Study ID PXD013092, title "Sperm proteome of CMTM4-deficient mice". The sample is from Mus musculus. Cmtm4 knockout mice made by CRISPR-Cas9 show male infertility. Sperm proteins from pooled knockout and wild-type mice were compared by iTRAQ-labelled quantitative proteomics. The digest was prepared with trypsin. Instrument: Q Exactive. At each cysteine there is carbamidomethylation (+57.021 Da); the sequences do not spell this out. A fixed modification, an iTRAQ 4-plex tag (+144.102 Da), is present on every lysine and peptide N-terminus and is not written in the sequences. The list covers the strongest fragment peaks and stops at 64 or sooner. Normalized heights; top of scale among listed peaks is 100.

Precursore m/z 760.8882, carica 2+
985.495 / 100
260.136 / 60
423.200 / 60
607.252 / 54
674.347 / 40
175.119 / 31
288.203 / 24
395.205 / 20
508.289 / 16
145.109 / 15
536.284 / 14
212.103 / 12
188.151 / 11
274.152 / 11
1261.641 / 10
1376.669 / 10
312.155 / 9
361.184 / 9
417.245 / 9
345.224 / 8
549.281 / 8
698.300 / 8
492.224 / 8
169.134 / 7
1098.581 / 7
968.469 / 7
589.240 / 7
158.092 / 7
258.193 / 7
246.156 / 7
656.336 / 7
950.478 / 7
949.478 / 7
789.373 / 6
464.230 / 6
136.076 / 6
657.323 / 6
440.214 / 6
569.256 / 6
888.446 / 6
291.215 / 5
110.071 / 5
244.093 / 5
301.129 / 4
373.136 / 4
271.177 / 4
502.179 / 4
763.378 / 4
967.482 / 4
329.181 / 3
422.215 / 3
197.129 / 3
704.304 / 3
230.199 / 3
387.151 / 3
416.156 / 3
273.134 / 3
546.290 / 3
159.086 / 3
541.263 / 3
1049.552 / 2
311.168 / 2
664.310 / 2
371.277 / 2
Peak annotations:
175.119 → y1
288.203 → y2
417.245 → y3
546.290 → y4
674.347 → y5
789.373 → y6
888.446 → y7
985.495 → y8
1098.581 → y9
1261.641 → y10
260.136 → b1
423.200 → b2
536.284 → b3
158.092 → y1-NH3
271.177 → y2-NH3
656.336 → y5-H2O
657.323 → y5-NH3
967.482 → y8-H2O
968.469 → y8-NH3
395.205 → a2
508.289 → a3
169.134 → int(PV-CO)
197.129 → int(PV)
244.093 → int(DQ)
312.155 → int(PVD)
373.136 → int(DQE)
387.151 → int(QEE)
440.214 → int(PVDQ)
502.179 → int(DQEE)
569.256 → int(PVDQE)
698.300 → int(PVDQEE)
136.076 → imm(Y)
145.109 → tag ion
Potential peptides:
  DYIPVDQEELR [99%]
Mods: only the fixed ones | Matched intensity: 70% | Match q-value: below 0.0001 | Observed mass: 1519.762 Da | Residues the ladder does not order: none